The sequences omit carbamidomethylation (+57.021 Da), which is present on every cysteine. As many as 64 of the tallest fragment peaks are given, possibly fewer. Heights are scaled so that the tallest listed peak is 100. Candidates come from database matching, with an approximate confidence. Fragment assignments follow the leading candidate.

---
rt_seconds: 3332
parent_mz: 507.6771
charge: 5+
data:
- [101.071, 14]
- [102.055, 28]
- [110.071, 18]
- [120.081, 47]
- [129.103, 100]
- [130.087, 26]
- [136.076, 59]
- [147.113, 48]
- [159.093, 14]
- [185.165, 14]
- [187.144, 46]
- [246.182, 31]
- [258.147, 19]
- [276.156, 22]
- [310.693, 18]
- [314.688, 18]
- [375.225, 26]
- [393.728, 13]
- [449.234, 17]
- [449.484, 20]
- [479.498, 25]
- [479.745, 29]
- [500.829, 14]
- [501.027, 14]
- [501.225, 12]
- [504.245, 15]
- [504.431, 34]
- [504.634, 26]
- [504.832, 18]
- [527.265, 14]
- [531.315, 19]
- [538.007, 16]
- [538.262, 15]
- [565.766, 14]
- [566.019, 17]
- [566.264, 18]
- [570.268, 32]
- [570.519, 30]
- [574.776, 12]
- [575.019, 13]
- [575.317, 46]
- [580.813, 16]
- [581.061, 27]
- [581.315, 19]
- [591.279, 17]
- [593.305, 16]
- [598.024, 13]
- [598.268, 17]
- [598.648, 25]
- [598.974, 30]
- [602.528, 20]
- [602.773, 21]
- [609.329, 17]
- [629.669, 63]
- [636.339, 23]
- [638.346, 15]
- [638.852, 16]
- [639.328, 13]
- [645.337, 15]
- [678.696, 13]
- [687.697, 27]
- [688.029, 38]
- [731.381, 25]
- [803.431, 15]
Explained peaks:
147.113 → y1 +K
276.156 → y2 +E
375.225 → y3 +V
531.315 → y5 +GV
314.688 → y6^2 +P
575.317 → y15^3
629.669 → y16^3 +Y
678.696 → y17^3 +F
731.381 → y19^3 +GT
598.648 → b15^3
636.339 → b16^3 +I
687.697 → b18^3 +PG
129.103 → y1-H2O
130.087 → y1-NH3
258.147 → y2-H2O
187.144 → a2
102.055 → immonium E
110.071 → immonium H
120.081 → immonium F
136.076 → immonium Y
688.029 → b18^3 M+1
Putative peptide: TLKGTFYGHYRPRTDIPGVVEK
ID confidence: near certain, 99%
Could also be: none
Molecular formula: C116H180N32O32
Calculated mass: 2533.3441 Da
Mass error: +2.0 ppm
Cleavages seen: 11 of 21
Residues whose order the peaks leave open: T1-K3, G4-T5, G8-D15

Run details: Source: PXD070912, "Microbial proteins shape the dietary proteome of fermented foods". Conditions of this sample: material: tempeh; extract: SDS lysate, S-Trap tryptic peptides. The digest was prepared with trypsin. Instrument used: Orbitrap Exploris 480. Fragmentation used: HCD.